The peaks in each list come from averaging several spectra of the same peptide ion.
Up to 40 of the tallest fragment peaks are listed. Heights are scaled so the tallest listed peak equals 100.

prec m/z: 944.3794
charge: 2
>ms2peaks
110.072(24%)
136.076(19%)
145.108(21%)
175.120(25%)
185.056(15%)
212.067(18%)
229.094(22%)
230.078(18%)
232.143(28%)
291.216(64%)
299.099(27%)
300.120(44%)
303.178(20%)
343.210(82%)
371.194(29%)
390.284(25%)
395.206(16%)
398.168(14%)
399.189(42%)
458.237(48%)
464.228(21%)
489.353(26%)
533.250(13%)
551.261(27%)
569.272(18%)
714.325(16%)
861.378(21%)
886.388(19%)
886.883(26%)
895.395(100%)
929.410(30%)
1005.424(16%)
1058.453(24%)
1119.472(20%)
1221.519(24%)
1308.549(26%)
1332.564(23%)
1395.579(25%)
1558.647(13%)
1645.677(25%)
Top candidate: [+144.1021]-SYSSYENQNDDVS[+79.9663]R (confident)
Modifications: an iTRAQ 4-plex tag on the N-terminus and phosphorylation on S13
Elemental formula: C71[13C]3H111N21[15N]O34P
Calculated mass: 1886.7442 Da
Matched intensity: 56%
Backbone bonds with an ion: 6 of 13
Peaks accounted for: {"175.120": "y1 +R", "232.143": "b1 +[+144.1021]-S", "395.206": "b2 +Y", "569.272": "b4 +SS", "861.378": "b6 +YE", "1332.564": "b10", "343.210": "y3-H3PO4", "458.237": "y4-H3PO4", "929.410": "y8-H3PO4", "1058.453": "y9-H3PO4", "1221.519": "y10-H3PO4", "1308.549": "y11-H3PO4", "1395.579": "y12-H3PO4", "1558.647": "y13-H3PO4", "464.228": "b3-H2O", "551.261": "b4-H2O", "714.325": "b5-H2O", "895.395": "prec-H3PO4++", "230.078": "internal ND", "136.076": "Y immonium", "145.108": "intact tag"}

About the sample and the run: The biological material was derived from Plasmodium falciparum. The experiment used HCD for fragmentation.